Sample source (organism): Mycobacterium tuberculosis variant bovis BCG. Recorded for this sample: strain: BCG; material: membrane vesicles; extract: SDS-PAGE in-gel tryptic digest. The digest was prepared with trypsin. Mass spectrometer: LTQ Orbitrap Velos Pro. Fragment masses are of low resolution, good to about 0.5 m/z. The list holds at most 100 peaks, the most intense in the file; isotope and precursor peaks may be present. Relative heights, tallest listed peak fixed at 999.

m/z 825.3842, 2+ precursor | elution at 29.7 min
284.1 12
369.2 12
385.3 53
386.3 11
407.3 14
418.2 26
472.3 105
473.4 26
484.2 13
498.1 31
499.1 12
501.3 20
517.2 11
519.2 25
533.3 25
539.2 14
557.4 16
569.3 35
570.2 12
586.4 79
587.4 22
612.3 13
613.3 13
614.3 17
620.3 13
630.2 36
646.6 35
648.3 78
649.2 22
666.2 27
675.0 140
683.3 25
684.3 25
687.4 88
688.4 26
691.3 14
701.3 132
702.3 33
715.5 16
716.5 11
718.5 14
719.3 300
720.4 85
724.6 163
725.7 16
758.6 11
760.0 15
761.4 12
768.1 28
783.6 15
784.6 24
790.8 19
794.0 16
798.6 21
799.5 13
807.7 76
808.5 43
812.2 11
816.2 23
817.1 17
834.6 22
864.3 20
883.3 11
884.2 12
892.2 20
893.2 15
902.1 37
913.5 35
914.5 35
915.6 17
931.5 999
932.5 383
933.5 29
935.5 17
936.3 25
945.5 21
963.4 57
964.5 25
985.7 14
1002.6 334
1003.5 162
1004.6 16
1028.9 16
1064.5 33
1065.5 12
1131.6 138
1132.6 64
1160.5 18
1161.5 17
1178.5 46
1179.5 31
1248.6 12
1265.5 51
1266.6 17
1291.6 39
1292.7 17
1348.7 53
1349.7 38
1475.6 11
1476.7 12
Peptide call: DSVGC(+57.02)EAPFTNSPLR
Match probability: 99%
PTMs: carbamidomethylation on C5; Calculated mass: 1648.7515 Da; Precursor error: +1.4 ppm; Backbone bonds with an ion: 11 of 14; Precursor neutral mass: 1648.754 Da; Residues the ladder does not order: D1-S2, P13-R15
Fragment annotation: 385.3 is y3, 472.3 is y4, 586.4 is y5, 687.4 is y6, 834.6 is y7, 931.5 is y8, 1002.6 is y9, 1131.6 is y10, 1291.6 is y11, 1348.7 is y12, 675.0 is y12 2+, 724.6 is y13 2+, 519.2 is b5, 648.3 is b6, 719.3 is b7, 963.4 is b9, 1064.5 is b10, 1178.5 is b11, 1265.5 is b12, 569.3 is y5-NH3, 913.5 is y8-H2O, 914.5 is y8-NH3, 501.3 is b5-H2O, 630.2 is b6-H2O, 701.3 is b7-H2O, 945.5 is b9-H2O, 386.3 is y3 iso1, 473.4 is y4 iso1, 570.2 is y5-NH3 iso1, 587.4 is y5 iso1, 649.2 is b6 iso1, 688.4 is y6 iso1, 702.3 is b7-H2O iso1, 720.4 is b7 iso1, 915.6 is y8-NH3 iso1, 932.5 is y8 iso1, 964.5 is b9 iso1, 1003.5 is y9 iso1, 1065.5 is b10 iso1, 1132.6 is y10 iso1, 1179.5 is b11 iso1, 1266.6 is b12 iso1, 1292.7 is y11 iso1, 1349.7 is y12 iso1